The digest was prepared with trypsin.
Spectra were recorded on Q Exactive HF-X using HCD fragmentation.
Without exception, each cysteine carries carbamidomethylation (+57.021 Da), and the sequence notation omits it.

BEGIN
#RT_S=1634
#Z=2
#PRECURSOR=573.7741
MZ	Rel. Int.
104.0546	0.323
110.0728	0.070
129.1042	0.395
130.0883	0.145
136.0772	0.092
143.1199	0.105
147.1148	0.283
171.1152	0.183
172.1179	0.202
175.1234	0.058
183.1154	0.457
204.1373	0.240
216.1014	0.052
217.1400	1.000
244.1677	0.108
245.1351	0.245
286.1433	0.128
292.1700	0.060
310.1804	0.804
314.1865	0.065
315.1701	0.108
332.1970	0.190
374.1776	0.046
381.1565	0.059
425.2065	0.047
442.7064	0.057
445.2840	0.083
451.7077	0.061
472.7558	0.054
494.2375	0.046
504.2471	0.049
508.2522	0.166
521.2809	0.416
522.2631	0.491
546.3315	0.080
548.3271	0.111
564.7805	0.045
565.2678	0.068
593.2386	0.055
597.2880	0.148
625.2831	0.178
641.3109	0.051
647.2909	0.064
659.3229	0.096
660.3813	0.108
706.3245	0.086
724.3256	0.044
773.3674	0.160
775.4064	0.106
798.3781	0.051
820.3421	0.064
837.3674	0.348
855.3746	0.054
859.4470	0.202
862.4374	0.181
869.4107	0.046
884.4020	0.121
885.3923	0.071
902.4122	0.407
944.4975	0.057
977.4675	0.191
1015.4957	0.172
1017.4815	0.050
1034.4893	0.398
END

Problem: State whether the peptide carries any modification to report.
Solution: No modification to report.

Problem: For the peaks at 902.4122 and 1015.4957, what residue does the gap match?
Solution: The peaks are 113.0835 apart, matching leucine or isoleucine (L/I) with residue mass 113.0841.

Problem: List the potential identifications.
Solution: MLENHPDYK, 0.99

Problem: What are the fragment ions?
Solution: 147.1148 = y1 | 310.1804 = y2 | 425.2065 = y3 | 522.2631 = y4 | 659.3229 = y5 | 773.3674 = y6 | 902.4122 = y7 | 451.7077 = y7++ | 1015.4957 = y8 | 508.2522 = y8++ | 245.1351 = b2 | 374.1776 = b3 | 625.2831 = b5 | 837.3674 = b7 | 129.1042 = y1-H2O | 130.0883 = y1-NH3 | 292.1700 = y2-H2O | 504.2471 = y4-H2O | 641.3109 = y5-H2O | 884.4020 = y7-H2O | 885.3923 = y7-NH3 | 442.7064 = y7-H2O++ | 820.3421 = b7-NH3 | 217.1400 = a2 | 597.2880 = a5 | 381.1565 = internal ENH | 104.0546 = M immonium | 110.0728 = H immonium | 136.0772 = Y immonium

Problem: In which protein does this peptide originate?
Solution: dTDP-glucose 4,6-dehydratase (rfbB, A0A4R9CNZ2, Carnobacterium divergens), residues 20 to 28 (other genes whose proteins hold it: 1).

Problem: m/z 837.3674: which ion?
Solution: m/z 837.3674 corresponds to b7, i.e. the first 7 residues (MLENHPD), charge 1+.

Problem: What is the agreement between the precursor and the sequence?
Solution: Expected m/z 573.7660; deviation +14.0 ppm.